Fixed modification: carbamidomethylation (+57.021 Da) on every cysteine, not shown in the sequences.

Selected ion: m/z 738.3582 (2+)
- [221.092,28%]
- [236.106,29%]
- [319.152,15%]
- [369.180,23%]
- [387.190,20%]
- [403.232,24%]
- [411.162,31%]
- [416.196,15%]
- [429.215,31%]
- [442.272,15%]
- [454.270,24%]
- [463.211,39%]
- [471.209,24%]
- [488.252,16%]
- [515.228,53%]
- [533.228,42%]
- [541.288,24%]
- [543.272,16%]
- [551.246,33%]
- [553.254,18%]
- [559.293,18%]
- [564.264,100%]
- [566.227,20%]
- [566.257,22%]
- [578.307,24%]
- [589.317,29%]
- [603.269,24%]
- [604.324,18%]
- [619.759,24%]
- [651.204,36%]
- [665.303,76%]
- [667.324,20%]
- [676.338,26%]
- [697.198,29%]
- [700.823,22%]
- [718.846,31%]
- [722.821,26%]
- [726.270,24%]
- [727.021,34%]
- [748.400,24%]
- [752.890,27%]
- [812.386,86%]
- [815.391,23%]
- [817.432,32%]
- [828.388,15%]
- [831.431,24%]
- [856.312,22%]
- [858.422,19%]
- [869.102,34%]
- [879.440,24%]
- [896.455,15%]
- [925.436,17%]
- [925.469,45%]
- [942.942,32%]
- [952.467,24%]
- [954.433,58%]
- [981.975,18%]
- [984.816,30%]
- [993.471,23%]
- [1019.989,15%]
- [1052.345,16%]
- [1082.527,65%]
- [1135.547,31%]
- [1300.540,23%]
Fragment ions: none made
Assignment: no peptide assigned

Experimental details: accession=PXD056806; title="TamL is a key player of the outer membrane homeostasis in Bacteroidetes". Organism: Flavobacterium johnsoniae. Sample conditions: medium: CYE medium. Proteolysis: trypsin. The instrument in this experiment was timsTOF Pro.